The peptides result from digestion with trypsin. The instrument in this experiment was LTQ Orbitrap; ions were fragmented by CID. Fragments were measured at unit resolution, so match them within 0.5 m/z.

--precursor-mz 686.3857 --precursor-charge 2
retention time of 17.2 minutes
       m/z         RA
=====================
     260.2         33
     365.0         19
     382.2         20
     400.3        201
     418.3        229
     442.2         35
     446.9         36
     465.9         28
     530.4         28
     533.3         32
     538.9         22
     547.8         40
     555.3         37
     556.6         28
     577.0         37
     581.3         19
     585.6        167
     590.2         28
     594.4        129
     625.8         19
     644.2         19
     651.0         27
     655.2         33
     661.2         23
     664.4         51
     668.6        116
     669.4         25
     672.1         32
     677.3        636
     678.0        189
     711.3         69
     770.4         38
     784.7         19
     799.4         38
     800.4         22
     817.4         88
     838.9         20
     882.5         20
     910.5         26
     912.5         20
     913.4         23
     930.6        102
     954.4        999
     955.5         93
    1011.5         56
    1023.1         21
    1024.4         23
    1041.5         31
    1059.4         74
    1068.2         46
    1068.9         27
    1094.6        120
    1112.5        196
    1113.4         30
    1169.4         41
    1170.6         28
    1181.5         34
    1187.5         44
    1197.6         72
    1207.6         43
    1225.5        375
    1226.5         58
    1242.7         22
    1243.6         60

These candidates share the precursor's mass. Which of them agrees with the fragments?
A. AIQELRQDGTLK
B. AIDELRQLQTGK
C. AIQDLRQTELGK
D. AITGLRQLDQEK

Answer: A

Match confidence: confident
Interpreted peaks: 260.2 = y2 +LK, 418.3 = y4 +GT, 533.3 = y5 +D, 661.2 = y6 +Q, 817.4 = y7 +R, 930.6 = y8 +L, 465.9 = y8^2, 530.4 = y9^2 +E, 1187.5 = y10 +Q, 594.4 = y10^2, 651.0 = y11^2 +I, 442.2 = b4, 555.3 = b5 +L, 711.3 = b6 +R, 954.4 = b8 +QD, 1011.5 = b9 +G, 1112.5 = b10 +T, 1225.5 = b11 +L, 799.4 = y7-H2O, 912.5 = y8-H2O, 913.4 = y8-NH3, 1041.5 = y9-H2O, 1094.6 = b10-H2O, 1207.6 = b11-H2O, 1197.6 = a11, 400.3 = y4-H2O or y7-H2O^2, 677.3 = prec-H2O^2, 955.5 = b8 M+1, 1113.4 = b10 M+1, 1226.5 = b11 M+1